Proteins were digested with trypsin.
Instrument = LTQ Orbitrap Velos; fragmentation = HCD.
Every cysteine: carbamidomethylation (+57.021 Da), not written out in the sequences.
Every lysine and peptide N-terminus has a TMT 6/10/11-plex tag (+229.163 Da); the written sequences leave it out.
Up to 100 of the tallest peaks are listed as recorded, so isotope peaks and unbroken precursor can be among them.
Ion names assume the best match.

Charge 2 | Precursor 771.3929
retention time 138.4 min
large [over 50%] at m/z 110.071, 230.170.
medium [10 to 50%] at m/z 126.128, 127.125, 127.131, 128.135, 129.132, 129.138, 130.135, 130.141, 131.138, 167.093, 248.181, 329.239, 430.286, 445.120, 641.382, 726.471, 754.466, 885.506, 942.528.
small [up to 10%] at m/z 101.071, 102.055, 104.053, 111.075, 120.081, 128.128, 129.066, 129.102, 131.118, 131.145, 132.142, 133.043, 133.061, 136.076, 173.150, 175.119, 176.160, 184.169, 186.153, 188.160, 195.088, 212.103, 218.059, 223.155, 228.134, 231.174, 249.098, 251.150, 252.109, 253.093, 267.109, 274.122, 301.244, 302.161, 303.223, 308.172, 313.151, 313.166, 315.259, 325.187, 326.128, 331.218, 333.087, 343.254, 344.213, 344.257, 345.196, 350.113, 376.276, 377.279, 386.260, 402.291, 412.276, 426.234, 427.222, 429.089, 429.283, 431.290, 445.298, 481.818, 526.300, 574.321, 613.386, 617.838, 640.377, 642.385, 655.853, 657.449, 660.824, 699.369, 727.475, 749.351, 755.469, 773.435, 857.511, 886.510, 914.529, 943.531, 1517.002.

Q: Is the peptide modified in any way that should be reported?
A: No, none to report.

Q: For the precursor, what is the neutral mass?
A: Result 1540.771 Da; calc: (m/z − 1.00728) × 2.

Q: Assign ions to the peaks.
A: immonium H (110.07), whole tag (230.17), reporter ion (131.14), reporter ion (128.14), reporter ion (127.13), reporter ion (130.14), reporter ion (126.13), reporter ion (129.14), reporter ion (130.14), reporter ion (127.13), b4 (641.38), reporter ion (129.13), b7 (942.53), b5 (754.47), b2 (430.29), b6 (885.51), b1 (329.24), GH-CO internal (167.09), a5 (726.47), b7 iso1 (943.53), a1 (301.24), GH internal (195.09), b5 iso1 (755.47), HL-CO internal (223.16), HL internal (251.15), PN internal (212.10), b6 iso1 (886.51), immonium M (104.05), whole tag iso1 (231.17), immonium H iso1 (111.08), reporter ion (128.13), b4 iso1 (642.39), MGH internal (326.13), GHL internal (308.17), PNL internal (325.19), a5 iso1 (727.48), a6 (857.51), a4 (613.39), a2 (402.29), y3 (350.11), b2 iso1 (431.29), CG internal (218.06), reporter ion iso1 (132.14), LC internal (274.12), NL internal (228.13), immonium C(cam) (133.04), reporter ion (131.15), y1 (133.06), TPN internal (313.15), a7 (914.53), b2-H2O (412.28), y3-NH3 (333.09), TPNL internal (426.23)

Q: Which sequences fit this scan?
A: VTPNLMGHLCGN - near certain, 99%

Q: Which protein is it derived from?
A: Extracellular matrix protein 1 (ECM1, Q16610), residues 417 to 428.

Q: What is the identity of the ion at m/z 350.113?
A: The peak at m/z 350.113 is assigned to y3, which represents the last 3 residues (CGN), charge 1+.

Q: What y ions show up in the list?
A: y1 and y3.